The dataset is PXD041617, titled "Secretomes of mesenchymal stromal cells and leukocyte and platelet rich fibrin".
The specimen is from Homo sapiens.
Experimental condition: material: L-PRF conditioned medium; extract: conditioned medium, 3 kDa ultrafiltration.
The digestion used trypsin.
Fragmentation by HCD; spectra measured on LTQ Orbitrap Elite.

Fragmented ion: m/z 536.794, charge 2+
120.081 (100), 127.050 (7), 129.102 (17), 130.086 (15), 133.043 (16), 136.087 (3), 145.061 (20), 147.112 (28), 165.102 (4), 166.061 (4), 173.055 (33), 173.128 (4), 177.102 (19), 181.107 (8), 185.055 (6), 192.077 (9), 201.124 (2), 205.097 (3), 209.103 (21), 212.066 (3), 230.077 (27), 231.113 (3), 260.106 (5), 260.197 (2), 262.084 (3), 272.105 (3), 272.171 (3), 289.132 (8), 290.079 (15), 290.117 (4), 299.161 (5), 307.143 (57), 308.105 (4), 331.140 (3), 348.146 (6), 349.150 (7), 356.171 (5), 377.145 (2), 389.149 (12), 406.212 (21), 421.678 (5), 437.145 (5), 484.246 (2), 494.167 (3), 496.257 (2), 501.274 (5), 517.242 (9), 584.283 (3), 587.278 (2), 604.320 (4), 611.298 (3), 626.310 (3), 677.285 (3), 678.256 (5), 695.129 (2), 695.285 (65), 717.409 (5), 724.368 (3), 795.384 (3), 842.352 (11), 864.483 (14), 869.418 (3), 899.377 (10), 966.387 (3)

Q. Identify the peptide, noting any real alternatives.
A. AHFIDQTLK (confidence 99%)

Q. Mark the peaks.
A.
F immonium 120.081
y1+ 147.112
b2+ 209.103
y1-H2O+ 129.102
y1-NH3+ 130.086
y7+ 864.483
a2+ 181.107
y6+ 717.409
y8++ 501.274
b3+ 356.171
b7-H2O+ 795.384
b5+ 584.283
y2+ 260.197

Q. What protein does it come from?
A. Plasma protease C1 inhibitor (SERPING1, P05155), residues 333 to 341.

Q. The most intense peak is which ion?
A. m/z 120.081 is due to F immonium, that is, the immonium ion of phenylalanine.

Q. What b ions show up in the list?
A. b2, b3 and b5.

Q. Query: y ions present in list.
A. y1, y2, y6, y7 and y8.